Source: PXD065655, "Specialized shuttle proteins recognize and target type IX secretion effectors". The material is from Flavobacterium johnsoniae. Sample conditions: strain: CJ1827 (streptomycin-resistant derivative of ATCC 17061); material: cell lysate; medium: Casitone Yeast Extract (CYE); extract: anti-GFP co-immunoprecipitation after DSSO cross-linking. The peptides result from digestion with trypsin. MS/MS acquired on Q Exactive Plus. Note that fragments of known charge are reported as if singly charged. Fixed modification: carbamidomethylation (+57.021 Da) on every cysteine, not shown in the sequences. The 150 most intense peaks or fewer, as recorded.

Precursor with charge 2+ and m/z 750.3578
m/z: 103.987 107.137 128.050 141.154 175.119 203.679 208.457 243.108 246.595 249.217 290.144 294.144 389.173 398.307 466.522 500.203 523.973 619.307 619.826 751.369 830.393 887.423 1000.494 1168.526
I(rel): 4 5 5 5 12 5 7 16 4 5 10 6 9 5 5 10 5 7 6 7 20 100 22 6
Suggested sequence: ADAGGQIGPNLTDDR
Probability: 90%
Lower-ranked matches: n/a
Modifications: none
Formula: C60H98N20O25
Monoisotopic mass: 1498.7012 Da
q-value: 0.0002
Source protein: Cytochrome c oxidase cbb3-type subunit 3 (SAMN05444388_105283, A0A1M7BGB3)
Protein's organism: Flavobacterium johnsoniae
Residues whose order the peaks leave open: A1-Q6, P9-N10, L11-D13
Peaks accounted for: {"175.119": "y1", "290.144": "y2", "619.307": "y5", "830.393": "y7", "887.423": "y8", "1000.494": "y9", "500.203": "b6", "243.108": "int GGQ"}